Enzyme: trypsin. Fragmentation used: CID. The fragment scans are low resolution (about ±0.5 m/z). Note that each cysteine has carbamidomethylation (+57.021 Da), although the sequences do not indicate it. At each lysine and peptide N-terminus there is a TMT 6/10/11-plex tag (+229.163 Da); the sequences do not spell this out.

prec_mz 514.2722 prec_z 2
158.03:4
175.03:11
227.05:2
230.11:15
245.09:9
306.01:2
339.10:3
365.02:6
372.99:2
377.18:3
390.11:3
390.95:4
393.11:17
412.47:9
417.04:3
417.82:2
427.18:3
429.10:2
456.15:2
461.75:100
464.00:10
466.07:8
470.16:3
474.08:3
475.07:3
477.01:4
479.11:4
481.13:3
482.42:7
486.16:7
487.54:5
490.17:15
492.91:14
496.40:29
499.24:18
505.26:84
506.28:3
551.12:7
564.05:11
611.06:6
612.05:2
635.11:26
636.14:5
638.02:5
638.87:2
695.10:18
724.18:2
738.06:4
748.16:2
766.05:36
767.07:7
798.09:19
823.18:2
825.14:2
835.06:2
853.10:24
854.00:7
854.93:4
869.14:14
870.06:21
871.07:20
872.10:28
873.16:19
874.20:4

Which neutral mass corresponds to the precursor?
1026.530 Da, the result of (m/z minus 1.00728) times 2.

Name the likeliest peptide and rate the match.
1. YASSGASR [confident, 99%]

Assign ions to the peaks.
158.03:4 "?"
175.03:11 "y1"
227.05:2 "?"
230.11:15 "y5-H2O^2"
245.09:9 "?"
306.01:2 "?"
339.10:3 "?"
365.02:6 "a1"
372.99:2 "y4-NH3"
377.18:3 "?"
390.11:3 "y4"
390.95:4 "?"
393.11:17 "b1"
412.47:9 "?"
417.04:3 "?"
417.82:2 "?"
427.18:3 "?"
429.10:2 "?"
456.15:2 "?"
461.75:100 "?"
464.00:10 "b2"
466.07:8 "?"
470.16:3 "?"
474.08:3 "?"
475.07:3 "?"
477.01:4 "y5"
479.11:4 "?"
481.13:3 "?"
482.42:7 "?"
486.16:7 "?"
487.54:5 "?"
490.17:15 "?"
492.91:14 "?"
496.40:29 "?"
499.24:18 "?"
505.26:84 "precursor-H2O^2"
506.28:3 "?"
551.12:7 "b3"
564.05:11 "y6"
611.06:6 "?"
612.05:2 "?"
635.11:26 "y7"
636.14:5 "y7 iso1"
638.02:5 "b4"
638.87:2 "b4 iso1"
695.10:18 "b5"
724.18:2 "?"
738.06:4 "?"
748.16:2 "b6-H2O"
766.05:36 "b6"
767.07:7 "b6 iso1"
798.09:19 "?"
823.18:2 "?"
825.14:2 "?"
835.06:2 "?"
853.10:24 "b7"
854.00:7 "b7 iso1"
854.93:4 "?"
869.14:14 "?"
870.06:21 "?"
871.07:20 "?"
872.10:28 "?"
873.16:19 "?"
874.20:4 "?"

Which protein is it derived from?
Phosphodiesterase (Pde4d, E9PVU7), residues 91 to 98.

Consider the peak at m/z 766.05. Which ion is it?
m/z 766.05 = b6; the first 6 residues (YASSGA), charge 1+.